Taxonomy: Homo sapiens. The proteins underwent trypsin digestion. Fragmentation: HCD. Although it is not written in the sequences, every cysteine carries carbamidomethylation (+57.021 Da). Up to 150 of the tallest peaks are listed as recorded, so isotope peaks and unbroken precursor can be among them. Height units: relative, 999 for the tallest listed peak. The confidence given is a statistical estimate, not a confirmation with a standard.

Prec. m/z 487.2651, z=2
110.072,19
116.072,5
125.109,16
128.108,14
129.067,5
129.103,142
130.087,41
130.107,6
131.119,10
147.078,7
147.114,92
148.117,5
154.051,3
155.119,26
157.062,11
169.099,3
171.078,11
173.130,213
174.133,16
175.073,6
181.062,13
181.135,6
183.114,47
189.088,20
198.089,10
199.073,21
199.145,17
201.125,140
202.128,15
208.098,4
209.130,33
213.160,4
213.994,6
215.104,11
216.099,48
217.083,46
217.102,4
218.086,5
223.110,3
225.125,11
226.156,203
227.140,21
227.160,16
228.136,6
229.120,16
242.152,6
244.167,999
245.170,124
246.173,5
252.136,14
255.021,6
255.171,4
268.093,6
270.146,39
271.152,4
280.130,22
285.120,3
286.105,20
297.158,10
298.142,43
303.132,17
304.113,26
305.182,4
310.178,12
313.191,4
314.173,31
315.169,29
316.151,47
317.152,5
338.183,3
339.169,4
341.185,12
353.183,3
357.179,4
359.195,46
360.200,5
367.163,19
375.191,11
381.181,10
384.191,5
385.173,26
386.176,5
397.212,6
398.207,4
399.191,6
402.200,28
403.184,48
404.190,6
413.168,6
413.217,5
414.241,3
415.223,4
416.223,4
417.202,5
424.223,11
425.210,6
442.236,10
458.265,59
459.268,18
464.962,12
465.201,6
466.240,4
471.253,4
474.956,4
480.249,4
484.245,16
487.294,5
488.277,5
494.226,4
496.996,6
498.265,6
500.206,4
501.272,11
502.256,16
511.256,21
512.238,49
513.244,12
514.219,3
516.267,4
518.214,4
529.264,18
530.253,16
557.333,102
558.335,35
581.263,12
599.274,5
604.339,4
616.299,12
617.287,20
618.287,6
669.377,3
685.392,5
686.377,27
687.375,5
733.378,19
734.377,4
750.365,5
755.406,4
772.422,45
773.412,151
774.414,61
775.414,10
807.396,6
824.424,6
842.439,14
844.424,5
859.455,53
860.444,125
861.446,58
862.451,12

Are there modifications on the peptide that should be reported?
Yes, the peptide bears deamidation on Q4.

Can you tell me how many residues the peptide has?
Residue count: 9.

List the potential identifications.
ISSQ[Deamidated]VVDPK - very strong

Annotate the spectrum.
244.167 y2+ | 173.130 a2+ | 226.156 y2-H2O+ | 773.412 y7+ | 129.103 y1-H2O+ | 201.125 b2+ | 860.444 y8+ | 245.170 y2+ M+1 | 557.333 y5+ | 147.114 y1+ | 774.414 y7+ M+1 | 458.265 y4+ | 861.446 y8+ M+1 | 403.184 SSQ[Deamidated]V internal | 316.151 SQ[Deamidated]V internal | 183.114 b2-H2O+ | 217.083 SQ[Deamidated] internal | 359.195 y3+ | 298.142 SQ[Deamidated]V-H2O internal | 130.087 y1-NH3+ | 270.146 b3-H2O+ | 558.335 y5+ M+1 | 314.173 VVD internal | 686.377 y6+ | 199.073 SQ[Deamidated]-H2O internal | 227.140 y2-NH3+ | 189.088 SQ[Deamidated]-CO internal | 459.268 y4+ M+1 | 199.145 VV internal | 174.133 a2+ M+1 | 229.120 Q[Deamidated]V internal | 227.160 y2-H2O+ M+1 | 202.128 b2+ M+1 | 842.439 y8-H2O+ | 862.451 y8+ M+2 | 341.185 y3-H2O+ | 157.062 SS-H2O internal | 215.104 VD internal | 775.414 y7+ M+2 | 147.078 SS-CO internal | 175.073 SS internal | 399.191 b4-H2O+ | 404.190 SSQ[Deamidated]V internal M+1 | 498.265 b5-H2O+ | 130.107 y1-H2O+ M+1 | 317.152 SQ[Deamidated]V internal M+1 | 687.375 y6+ M+1 | 360.200 y3+ M+1 | 488.277 a5+ | 148.117 y1+ M+1 | 246.173 y2+ M+2 | 218.086 SQ[Deamidated] internal M+1 | 417.202 b4+ | 516.267 b5+ | 755.406 y7-H2O+ | 271.152 b3-H2O+ M+1 | 415.223 SQ[Deamidated]VV internal

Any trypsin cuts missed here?
There are none.